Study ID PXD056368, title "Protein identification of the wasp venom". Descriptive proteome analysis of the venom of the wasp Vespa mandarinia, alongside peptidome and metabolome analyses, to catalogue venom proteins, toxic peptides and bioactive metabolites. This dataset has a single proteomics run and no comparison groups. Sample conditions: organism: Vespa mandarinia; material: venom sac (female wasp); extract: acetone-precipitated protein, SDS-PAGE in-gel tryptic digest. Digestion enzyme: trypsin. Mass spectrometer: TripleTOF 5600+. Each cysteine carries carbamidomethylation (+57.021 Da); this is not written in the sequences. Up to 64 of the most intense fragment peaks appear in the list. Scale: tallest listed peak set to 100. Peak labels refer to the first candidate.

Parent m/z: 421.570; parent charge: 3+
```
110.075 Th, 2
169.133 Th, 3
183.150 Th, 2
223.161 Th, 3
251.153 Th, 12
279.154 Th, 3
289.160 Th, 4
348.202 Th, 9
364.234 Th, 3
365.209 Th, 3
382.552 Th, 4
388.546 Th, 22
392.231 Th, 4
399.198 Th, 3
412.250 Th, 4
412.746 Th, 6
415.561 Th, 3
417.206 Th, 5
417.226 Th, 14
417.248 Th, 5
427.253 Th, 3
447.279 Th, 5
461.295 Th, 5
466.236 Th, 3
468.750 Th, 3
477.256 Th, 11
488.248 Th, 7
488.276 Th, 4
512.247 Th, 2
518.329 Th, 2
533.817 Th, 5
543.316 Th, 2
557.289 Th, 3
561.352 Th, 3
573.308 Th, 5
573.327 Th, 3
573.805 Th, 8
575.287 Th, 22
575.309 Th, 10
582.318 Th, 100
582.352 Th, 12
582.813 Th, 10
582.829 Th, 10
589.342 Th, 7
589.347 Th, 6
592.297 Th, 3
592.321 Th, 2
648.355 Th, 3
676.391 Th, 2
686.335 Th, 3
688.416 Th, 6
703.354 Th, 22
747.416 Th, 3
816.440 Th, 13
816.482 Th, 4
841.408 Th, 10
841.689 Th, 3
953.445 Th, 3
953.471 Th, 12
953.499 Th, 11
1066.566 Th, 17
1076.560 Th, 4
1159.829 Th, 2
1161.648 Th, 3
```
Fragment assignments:
289.160 → y2
417.226 → y3
575.287 → y5
703.354 → y6
816.440 → y7
953.499 → y8
477.256 → y8++
1066.566 → y9
582.318 → y10++
447.279 → b4
688.416 → b6
557.289 → y5-H2O
686.335 → y6-NH3
573.308 → y10-H2O++
573.805 → y10-NH3++
169.133 → a2
415.561 → p-H2O+++
251.153 → internal-IH
589.347 → internal-PIHLQ
Best candidate: VPIHLQSAQNR (0.99)
Elemental formula: C54H91N19O16
Monoisotopic mass: 1261.6891 Da
Share of listed intensity explained: 55%
Bonds covered: 8 of 10
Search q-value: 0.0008
Precursor neutral mass: 1261.688 Da
Residues whose order the peaks leave open: S7-A8, N10-R11